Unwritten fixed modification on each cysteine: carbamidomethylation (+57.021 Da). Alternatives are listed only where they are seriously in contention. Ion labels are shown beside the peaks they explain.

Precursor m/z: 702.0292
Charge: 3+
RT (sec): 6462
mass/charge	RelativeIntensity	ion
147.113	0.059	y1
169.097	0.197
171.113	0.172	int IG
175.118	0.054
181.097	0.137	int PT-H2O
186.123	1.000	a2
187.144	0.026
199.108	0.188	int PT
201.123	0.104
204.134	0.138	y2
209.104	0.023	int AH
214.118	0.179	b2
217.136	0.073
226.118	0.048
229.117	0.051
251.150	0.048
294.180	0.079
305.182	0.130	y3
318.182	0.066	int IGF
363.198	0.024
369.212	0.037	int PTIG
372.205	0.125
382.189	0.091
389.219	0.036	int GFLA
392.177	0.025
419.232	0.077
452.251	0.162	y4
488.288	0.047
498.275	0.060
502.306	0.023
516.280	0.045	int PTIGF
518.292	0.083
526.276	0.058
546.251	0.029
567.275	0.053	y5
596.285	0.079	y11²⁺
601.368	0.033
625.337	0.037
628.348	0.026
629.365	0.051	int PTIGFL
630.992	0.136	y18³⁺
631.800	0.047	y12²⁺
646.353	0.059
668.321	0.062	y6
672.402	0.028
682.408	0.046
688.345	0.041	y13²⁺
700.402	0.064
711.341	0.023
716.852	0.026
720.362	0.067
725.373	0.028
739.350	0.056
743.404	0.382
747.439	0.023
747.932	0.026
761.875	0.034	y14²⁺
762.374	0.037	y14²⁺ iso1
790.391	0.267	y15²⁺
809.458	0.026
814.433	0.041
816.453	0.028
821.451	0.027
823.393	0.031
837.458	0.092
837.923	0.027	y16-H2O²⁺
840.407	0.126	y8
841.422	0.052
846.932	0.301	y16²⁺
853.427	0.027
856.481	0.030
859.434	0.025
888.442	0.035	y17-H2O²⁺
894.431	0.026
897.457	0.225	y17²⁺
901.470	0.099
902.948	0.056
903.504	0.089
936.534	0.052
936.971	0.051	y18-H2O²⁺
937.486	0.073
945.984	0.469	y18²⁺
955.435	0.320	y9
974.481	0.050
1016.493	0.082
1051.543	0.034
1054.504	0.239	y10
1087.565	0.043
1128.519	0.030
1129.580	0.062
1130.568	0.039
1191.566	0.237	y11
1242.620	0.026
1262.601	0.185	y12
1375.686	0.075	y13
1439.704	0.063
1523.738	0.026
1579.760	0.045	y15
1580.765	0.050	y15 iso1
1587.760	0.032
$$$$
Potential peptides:
1. NVPTIGFLAHVDTATDFTGK, 99%
Mods: none; Molecular formula: C95H146N24O30; Calculated monoisotopic mass: 2103.0637 Da; Precursor error: +1.0 ppm; Intensity explained: 61%; Bond coverage: 17 of 19; Protein match: Peptidase T (pepT, A0ABM5M2F4); Protein positions: 70-89; Organism: Bacillus atrophaeus

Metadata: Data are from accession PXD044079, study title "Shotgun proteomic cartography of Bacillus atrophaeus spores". Origin (species): Bacillus atrophaeus ATCC 9372. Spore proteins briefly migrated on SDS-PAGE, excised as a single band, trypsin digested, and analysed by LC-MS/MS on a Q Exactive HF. The sample: strain: ATCC 9372; material: spores; extract: SDS-PAGE single band, trypsin digest. The protease here was trypsin. Data were collected on Q Exactive HF.